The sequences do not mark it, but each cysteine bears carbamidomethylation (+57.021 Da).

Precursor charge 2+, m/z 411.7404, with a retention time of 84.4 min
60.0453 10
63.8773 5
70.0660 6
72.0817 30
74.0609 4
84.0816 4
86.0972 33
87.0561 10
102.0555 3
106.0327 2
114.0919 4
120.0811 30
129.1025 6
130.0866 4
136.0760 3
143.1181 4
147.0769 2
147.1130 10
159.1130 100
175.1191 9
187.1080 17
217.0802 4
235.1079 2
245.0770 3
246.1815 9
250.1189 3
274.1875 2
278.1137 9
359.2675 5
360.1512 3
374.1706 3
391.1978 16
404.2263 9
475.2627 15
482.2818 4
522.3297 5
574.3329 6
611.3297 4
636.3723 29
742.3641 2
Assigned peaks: no ion series assigned
Candidate: no confident match

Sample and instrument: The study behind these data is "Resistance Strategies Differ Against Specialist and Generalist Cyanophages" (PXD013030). Sample details: organism: Synechococcus; treatment: cyanophage infection. The digestion used trypsin. Mass spectrometer: Q Exactive. Fragmentation method: HCD.